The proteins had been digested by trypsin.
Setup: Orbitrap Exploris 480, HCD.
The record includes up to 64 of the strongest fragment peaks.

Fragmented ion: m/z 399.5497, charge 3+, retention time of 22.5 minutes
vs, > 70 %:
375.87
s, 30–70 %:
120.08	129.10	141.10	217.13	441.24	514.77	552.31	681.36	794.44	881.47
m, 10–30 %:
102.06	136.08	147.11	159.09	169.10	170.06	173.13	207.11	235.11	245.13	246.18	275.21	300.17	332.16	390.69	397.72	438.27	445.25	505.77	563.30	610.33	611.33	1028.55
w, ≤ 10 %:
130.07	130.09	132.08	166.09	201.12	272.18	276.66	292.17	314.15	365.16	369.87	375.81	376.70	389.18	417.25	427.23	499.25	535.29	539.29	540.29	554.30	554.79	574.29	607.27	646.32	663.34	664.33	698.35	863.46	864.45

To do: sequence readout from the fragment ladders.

The 3+ precursor at m/z 399.5497 corresponds to a neutral mass of 1195.627 Da.

Stepping through the y ions from the C-terminus, beginning from water plus a proton (19.018):
y1 147.11: +128.09 = K
y2 275.21: +128.10 = K
y3 438.27: +163.06 = Y
y4 552.31: +114.04 = N
y5 681.36: +129.05 = E
y6 794.44: +113.08 = L/I
y7 881.47: +87.03 = S
y8 1028.55: +147.08 = F
From the last y ion up to MH+: 168.08 = a gap that may be A + P (this step gives no order)

Combined: <gap 168.08>FSLENYKK. These steps give only the mass of each gap. Each L may be isoleucine.

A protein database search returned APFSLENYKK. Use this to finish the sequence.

Gap 168.08 -> AP (168.090)
Whole peptide: calculated 1195.624 Da, measured 1195.627.

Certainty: 0.99
Annotated peaks: [(102.06, "Imm-E"), (120.08, "Imm-F"), (129.10, "y1-H2O+"), (130.09, "y1-NH3+"), (136.08, "Imm-Y"), (141.10, "a2+"), (147.11, "y1+"), (169.10, "b2+"), (173.13, "internal SL-CO"), (201.12, "internal SL"), (207.11, "internal FS-CO"), (217.13, "internal PF-CO"), (235.11, "internal FS"), (245.13, "internal PF"), (275.21, "y2+"), (276.66, "y4++"), (292.17, "internal YK"), (314.15, "internal PFS-H2O"), (332.16, "internal PFS"), (375.87, "y9+++"), (397.72, "y6++"), (438.27, "y3+"), (441.24, "y7++"), (445.25, "internal PFSL"), (505.77, "y8-H2O++"), (514.77, "y8++"), (535.29, "y4-NH3+"), (552.31, "y4+"), (554.30, "y9-H2O++"), (554.79, "y9-NH3++"), (563.30, "y9++"), (574.29, "internal PFSLE"), (663.34, "y5-H2O+"), (664.33, "y5-NH3+"), (681.36, "y5+"), (794.44, "y6+"), (863.46, "y7-H2O+"), (864.45, "y7-NH3+"), (881.47, "y7+"), (1028.55, "y8+")]